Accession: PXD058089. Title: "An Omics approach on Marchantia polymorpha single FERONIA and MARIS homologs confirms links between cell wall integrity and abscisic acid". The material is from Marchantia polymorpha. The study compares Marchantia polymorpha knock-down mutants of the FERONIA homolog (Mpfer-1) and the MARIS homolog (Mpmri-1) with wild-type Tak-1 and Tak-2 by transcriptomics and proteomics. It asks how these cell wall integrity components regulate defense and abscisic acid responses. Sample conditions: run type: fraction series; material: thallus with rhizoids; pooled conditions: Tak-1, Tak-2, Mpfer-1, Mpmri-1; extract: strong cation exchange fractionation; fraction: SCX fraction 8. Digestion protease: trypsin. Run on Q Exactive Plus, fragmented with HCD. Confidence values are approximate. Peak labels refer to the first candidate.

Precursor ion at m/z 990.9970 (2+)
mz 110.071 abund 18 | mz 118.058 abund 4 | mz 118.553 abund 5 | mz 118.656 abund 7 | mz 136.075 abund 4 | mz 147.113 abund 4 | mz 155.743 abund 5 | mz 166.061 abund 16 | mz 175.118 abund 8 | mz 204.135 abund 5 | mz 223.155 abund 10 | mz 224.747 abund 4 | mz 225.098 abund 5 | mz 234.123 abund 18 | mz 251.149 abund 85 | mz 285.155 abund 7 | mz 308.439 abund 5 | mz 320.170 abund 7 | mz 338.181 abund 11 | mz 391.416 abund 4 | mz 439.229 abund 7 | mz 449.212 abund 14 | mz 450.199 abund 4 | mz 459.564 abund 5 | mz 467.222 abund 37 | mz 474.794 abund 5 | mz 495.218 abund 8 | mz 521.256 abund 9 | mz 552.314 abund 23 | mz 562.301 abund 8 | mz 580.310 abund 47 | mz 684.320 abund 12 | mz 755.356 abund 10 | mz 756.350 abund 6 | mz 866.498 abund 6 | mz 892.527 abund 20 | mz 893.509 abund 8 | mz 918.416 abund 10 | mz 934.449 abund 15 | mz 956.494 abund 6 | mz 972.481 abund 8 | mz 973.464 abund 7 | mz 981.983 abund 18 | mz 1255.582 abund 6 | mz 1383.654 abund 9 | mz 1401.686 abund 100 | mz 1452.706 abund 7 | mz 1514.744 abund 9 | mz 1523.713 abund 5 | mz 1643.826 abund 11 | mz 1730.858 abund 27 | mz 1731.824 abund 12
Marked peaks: 147.113 y1, 521.256 y5, 684.320 y6, 755.356 y7, 918.416 y8, 1401.686 y13, 1514.744 y14, 1643.826 y15, 1730.858 y16, 934.449 y17++, 251.149 b2, 338.181 b3, 467.222 b4, 580.310 b5, 1383.654 y13-H2O, 320.170 b3-H2O, 449.212 b4-H2O, 562.301 b5-H2O, 223.155 a2, 439.229 a4, 552.314 a5, 981.983 precursor-H2O++, 225.098 internal HS, 110.071 imm H, 136.075 imm Y
Possible identities:
#1 LHSELPATTLYAYGTSEK (99%)
Molecular formula: C89H137N21O30
Monoisotopic mass: 1979.9840 Da
Error: -2.3 ppm
Explained intensity: 72%
Taxon: Marchantia polymorpha
Neutral mass: 1979.979 Da